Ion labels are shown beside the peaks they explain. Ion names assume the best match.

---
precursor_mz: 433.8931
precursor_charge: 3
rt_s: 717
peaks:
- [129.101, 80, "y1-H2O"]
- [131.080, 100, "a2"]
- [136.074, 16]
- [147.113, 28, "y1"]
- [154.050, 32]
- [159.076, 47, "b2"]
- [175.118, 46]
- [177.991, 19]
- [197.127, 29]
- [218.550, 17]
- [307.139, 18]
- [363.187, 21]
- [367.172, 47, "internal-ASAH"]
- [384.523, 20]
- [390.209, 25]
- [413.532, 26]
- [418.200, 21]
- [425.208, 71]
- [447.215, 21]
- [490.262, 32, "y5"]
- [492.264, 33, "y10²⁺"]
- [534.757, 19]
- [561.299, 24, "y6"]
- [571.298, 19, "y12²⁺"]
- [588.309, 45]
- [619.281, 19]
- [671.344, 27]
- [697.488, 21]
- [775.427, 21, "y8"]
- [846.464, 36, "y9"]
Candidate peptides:
  SASAHAITAAANSK [99%]
Theoretical neutral mass: 1298.6579 Da; Intensity explained: 48%; From protein: Rac GTPase-activating protein 1 (cyk-4, Q9XUS9); Location: 209-222; Order not shown by the fragments: S1-A2, S3-A4, I7-T8, A10-S13

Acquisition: The specimen is from Caenorhabditis elegans. The sample: material: embryos; treatment: heat stress (26 °C); extract: GFP-Trap immunoprecipitation. Digestion enzyme: trypsin. These are HCD spectra acquired on Orbitrap Exploris 480.